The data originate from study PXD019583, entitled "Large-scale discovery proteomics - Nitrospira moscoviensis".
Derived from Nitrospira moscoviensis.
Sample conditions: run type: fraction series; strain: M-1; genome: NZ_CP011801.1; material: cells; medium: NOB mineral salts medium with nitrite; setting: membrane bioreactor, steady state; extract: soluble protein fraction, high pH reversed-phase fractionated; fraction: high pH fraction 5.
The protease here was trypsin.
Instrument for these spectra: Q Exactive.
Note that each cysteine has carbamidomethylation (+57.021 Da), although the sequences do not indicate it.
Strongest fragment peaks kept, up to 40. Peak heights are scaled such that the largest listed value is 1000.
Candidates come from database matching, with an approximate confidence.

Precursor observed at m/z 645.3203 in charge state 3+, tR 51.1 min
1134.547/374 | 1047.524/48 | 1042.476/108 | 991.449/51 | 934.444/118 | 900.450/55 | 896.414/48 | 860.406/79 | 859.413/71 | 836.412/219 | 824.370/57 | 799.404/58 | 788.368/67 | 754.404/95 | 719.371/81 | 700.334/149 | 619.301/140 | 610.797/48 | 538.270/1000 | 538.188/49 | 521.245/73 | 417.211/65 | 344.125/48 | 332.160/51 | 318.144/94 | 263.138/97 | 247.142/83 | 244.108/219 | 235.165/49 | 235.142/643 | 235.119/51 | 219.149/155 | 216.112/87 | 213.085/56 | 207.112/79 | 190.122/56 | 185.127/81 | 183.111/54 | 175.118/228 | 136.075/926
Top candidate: YVSFTVPYARPDPHER
How sure: 90%
Molecular formula: C89H128N24O25
Monoisotopic mass: 1932.9482 Da
Cleavages seen: 4 of 15
Precursor neutral mass: 1932.939 Da
Marked peaks:
1134.547/374 "?" | 1047.524/48 "?" | 1042.476/108 "?" | 991.449/51 "?" | 934.444/118 "?" | 900.450/55 "?" | 896.414/48 "?" | 860.406/79 "?" | 859.413/71 "?" | 836.412/219 "y14++" | 824.370/57 "?" | 799.404/58 "?" | 788.368/67 "?" | 754.404/95 "?" | 719.371/81 "?" | 700.334/149 "PYARPD internal" | 619.301/140 "y10++" | 610.797/48 "y10-NH3++" | 538.270/1000 "y4+" | 538.188/49 "?" | 521.245/73 "y4-NH3+" | 417.211/65 "?" | 344.125/48 "?" | 332.160/51 "b3-H2O+" | 318.144/94 "y5-H2O++" | 263.138/97 "b2+" | 247.142/83 "?" | 244.108/219 "?" | 235.165/49 "?" | 235.142/643 "a2+" | 235.119/51 "PH internal" | 219.149/155 "?" | 216.112/87 "?" | 213.085/56 "PD internal" | 207.112/79 "?" | 190.122/56 "?" | 185.127/81 "?" | 183.111/54 "?" | 175.118/228 "y1+" | 136.075/926 "imm Y"